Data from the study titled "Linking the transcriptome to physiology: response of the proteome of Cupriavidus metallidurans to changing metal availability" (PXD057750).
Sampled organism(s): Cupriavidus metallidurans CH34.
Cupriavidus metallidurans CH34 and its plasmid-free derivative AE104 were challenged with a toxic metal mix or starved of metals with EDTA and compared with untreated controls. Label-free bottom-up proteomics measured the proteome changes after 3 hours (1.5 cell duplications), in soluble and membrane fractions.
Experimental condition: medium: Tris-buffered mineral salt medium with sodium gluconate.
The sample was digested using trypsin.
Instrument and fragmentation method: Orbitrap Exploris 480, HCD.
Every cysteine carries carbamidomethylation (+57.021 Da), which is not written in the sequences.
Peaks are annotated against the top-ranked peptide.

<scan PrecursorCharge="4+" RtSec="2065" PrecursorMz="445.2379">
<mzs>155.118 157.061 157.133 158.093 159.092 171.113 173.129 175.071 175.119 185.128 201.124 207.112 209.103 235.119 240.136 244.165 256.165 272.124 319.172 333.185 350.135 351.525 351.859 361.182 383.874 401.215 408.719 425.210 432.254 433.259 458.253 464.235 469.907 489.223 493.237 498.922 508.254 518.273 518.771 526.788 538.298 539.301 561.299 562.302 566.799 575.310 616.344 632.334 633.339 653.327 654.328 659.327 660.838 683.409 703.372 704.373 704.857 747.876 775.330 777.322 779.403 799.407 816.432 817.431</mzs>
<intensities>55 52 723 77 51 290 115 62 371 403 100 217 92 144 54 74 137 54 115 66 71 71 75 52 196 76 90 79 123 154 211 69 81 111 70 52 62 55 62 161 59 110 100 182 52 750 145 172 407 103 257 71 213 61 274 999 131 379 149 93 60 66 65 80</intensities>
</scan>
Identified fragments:
| m/z | ion |
|---|---|
| 175.119 | y1 +R |
| 401.215 | y3 +PE |
| 816.432 | y7 |
| 408.719 | y7++ |
| 526.788 | y9++ +HV |
| 351.525 | y9+++ |
| 575.310 | y10++ +P |
| 383.874 | y10+++ |
| 632.334 | y11++ +N |
| 660.838 | y12++ +G |
| 469.907 | y13+++ +S |
| 747.876 | y14++ +S |
| 498.922 | y14+++ |
| 171.113 | b2 +LG |
| 458.253 | b5 +LSS |
| 158.093 | y1-NH3 |
| 539.301 | y4-H2O |
| 799.407 | y7-NH3 |
| 518.273 | y9-NH3++ |
| 566.799 | b12-H2O++ |
| 351.859 | y9+++ 13C |
| 518.771 | y9-NH3++ 13C |
First choice: LGLSSGNPHVSTARPER 0.99
PTMs: none
Molecular formula: C74H124N26O25
Theoretical neutral mass: 1776.9231 Da
From protein: Pseudouridine synthase (rluE, Q1LJA7)
Protein positions: 184-200
Neutral mass: 1776.922 Da
Residues the ladder does not order: L1-G2, H9-V10, S11-R14, P15-E16
Probably co-isolated: ALAAEIGSR (2+, m/z 444.25): b2 185.128, b3 256.165, y3 319.172, y4 432.254, y5 561.299, y7 703.372